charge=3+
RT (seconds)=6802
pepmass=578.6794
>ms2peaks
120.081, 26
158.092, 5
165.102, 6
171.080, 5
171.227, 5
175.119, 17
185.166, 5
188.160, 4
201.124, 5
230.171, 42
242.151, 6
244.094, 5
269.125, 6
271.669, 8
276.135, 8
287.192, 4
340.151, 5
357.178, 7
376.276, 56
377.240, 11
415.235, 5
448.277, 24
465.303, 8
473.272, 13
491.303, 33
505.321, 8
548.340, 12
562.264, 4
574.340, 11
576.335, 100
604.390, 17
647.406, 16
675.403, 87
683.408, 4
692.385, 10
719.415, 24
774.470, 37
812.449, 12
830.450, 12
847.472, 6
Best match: (+229.16)-FAQVVLQDLDK(+229.16)
Certainty: 99%
Not ruled out: none in contention
Elemental formula: C74[13C]8H134N16[15N]2O22
Error: +2.0 ppm
Bond coverage: 10 of 10
Protein: Heat shock 70 kDa protein 14 (HSPA14, Q0VDF9)
Taxon: Homo sapiens
Precursor neutral mass: 1733.016 Da
Order not shown by the fragments: none
Explained peaks: [(376.276, "y(1)"), (491.303, "y(2)"), (604.390, "y(3)"), (719.415, "y(4)"), (847.472, "y(5)"), (377.240, "b(1)"), (448.277, "b(2)"), (576.335, "b(3)"), (675.403, "b(4)"), (774.470, "b(5)"), (830.450, "y(5)-NH3"), (415.235, "y(5)-H2O++"), (548.340, "a(3)"), (647.406, "a(4)"), (242.151, "int. LQ"), (244.094, "int. QD"), (357.178, "int. LQD"), (120.081, "immonium F"), (230.171, "intact tag")]

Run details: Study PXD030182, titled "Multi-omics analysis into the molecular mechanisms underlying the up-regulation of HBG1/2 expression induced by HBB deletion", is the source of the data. organism=Homo sapiens. The sample: strain: HUDEP2; material: cells; mixed conditions: wild type and HBB knockout. Protease: trypsin. Fragmentation: HCD; instrument: LTQ Orbitrap.